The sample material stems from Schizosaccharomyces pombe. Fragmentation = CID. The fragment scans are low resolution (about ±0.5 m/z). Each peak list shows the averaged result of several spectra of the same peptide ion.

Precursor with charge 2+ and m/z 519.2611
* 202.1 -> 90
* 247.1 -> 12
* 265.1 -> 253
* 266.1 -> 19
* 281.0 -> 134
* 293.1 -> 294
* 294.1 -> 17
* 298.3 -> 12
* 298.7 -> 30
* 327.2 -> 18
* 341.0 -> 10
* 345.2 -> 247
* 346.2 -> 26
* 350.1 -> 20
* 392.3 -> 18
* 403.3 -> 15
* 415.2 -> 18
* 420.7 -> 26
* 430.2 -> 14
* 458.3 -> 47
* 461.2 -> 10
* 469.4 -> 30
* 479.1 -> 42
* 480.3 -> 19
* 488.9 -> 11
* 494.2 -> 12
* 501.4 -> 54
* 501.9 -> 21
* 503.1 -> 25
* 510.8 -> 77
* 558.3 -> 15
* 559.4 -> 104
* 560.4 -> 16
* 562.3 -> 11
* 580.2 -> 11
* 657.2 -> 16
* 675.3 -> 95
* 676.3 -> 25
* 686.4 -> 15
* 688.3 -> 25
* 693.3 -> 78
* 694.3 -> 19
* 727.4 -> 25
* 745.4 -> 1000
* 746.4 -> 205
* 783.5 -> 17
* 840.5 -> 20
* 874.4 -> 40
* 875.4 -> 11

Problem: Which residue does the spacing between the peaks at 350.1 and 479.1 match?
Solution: Observed 129.0, residue mass 129.0, matched to glutamate (E).

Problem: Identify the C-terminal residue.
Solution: Lysine, symbol K.

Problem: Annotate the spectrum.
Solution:
- 345.2: y_3 +PTK
- 458.3: y_4 +I
- 559.4: y_5 +T
- 688.3: y_6 +E
- 745.4: y_7 +G
- 874.4: y_8 +E
- 293.1: b_2 +YE
- 350.1: b_3 +G
- 479.1: b_4 +E
- 693.3: b_6 +TI
- 727.4: y_7-H2O
- 675.3: b_6-H2O
- 265.1: a_2
- 560.4: y_5+i
- 694.3: b_6+i
- 746.4: y_7+i
- 875.4: y_8+i

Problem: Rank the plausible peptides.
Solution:
1. YEGETIPTK 99%

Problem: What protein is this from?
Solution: ATP synthase subunit H, mitochondrial (atp14, O59673), residues 75 to 83.

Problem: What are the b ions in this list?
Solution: b2, b3, b4 and b6.

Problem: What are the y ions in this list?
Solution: y3, y4, y5, y6, y7 and y8.